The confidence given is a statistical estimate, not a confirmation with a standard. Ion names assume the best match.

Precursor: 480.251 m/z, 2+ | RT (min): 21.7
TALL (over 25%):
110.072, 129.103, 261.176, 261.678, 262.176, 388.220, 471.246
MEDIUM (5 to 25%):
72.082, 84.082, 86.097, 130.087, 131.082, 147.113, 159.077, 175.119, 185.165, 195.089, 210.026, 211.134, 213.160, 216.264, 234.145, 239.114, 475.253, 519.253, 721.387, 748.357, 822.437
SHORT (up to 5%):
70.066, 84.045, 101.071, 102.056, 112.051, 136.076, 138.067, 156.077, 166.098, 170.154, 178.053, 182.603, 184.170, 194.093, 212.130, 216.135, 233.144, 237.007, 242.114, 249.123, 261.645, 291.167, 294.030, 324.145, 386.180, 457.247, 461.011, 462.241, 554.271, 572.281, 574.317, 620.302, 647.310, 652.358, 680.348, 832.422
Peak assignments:
mz,ion
147.11,y(1)
234.15,y(2)
291.17,y(3)
388.22,y(4)
475.25,y(5)
574.32,y(6)
721.39,y(7)
822.44,y(8)
239.11,b(2)
386.18,b(3)
572.28,b(5)
129.10,y(1)-H2O
130.09,y(1)-NH3
216.14,y(2)-H2O
457.25,y(5)-H2O
554.27,b(5)-H2O
471.25,prec-H2O^2
242.11,internal SPG
70.07,imm(P)
72.08,imm(V)
84.08,imm(K-NH3)
110.07,imm(H)
Proposed peptide: HTFVSPGSK (0.99)
Modifications: none | Molecular formula: C43H66N12O13 | Intensity explained: 43% | Cleavages seen: 8 of 8 | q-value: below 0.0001 | Source protein: 60S ribosomal protein L17 (Esi_0263_0041, D7FU31) | Species: Ectocarpus siliculosus | Order not shown by the fragments: none

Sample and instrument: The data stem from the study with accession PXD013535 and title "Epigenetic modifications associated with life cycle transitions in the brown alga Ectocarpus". Sampled organism(s): Ectocarpus siliculosus. The sample: strain: Ec32; material: histones from isolated nuclei; extract: acid-extracted histones, SDS-PAGE gel band, protease digest. Proteolysis: trypsin. Instrument = Q Exactive HF-X; fragmentation = HCD.